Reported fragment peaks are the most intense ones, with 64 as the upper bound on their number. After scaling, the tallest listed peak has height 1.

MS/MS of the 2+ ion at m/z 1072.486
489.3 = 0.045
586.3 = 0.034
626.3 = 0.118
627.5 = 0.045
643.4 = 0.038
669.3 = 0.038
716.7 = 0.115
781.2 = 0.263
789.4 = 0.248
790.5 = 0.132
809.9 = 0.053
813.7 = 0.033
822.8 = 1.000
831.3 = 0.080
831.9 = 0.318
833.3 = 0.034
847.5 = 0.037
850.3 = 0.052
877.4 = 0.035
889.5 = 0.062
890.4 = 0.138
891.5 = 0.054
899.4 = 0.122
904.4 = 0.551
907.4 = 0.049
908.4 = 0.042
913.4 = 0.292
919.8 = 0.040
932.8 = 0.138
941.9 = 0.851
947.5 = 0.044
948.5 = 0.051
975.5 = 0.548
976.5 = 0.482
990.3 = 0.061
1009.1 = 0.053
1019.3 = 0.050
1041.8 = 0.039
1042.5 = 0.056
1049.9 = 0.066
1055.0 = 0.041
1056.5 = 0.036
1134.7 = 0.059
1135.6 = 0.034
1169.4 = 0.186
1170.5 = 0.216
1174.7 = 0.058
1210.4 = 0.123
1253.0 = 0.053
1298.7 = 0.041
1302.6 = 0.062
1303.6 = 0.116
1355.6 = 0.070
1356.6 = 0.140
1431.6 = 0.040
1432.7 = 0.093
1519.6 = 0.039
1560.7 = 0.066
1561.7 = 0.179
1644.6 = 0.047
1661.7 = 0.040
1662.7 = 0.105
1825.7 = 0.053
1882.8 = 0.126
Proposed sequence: (tmt)-C(cam)VHYWPTEEETYGPF [0.99]
Molecular formula: C97[13C]4H135N20[15N]O29S | Monoisotopic mass: 2142.9560 Da | Matched intensity: 38% | Bonds covered: 10 of 14 | Protein: Tyrosine-protein phosphatase non-receptor type 7 (PTPN7, P35236) | Position in protein: 204-218 | Species: Homo sapiens | Cleavage: one end was not made by the enzyme
Ion assignments:
ion	m/z
y(10)	1169.4
y(11)	1355.6
b(2)	489.3
b(3)	626.3
b(4)	789.4
b(5)	975.5
b(8)	1302.6
b(9)	1431.6
b(9)^2	716.7
b(10)	1560.7
b(10)^2	781.2
b(11)	1661.7
b(11)^2	831.3
b(12)^2	913.4
b(13)^2	941.9
a(5)	947.5
b(3) M+1	627.5
b(4) M+1	790.5

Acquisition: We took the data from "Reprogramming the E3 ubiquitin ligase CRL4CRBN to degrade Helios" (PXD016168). This sample is of Homo sapiens origin. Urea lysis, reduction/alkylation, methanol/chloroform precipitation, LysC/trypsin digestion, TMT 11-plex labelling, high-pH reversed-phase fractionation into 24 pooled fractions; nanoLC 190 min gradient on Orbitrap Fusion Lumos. Sample conditions: run type: fraction series; strain: Jurkat; material: cells; health: T-cell acute lymphoblastic leukemia cell line; time: 4 hours; tmt channels: vehicle (DMSO) x3, ALV1 1 µM, ALV2 1 µM; fraction: 9. Protein digestion was performed with trypsin. Spectra were acquired by CID fragmentation; the instrument was Orbitrap Fusion Lumos. The fragment scans are low resolution (about ±0.5 m/z).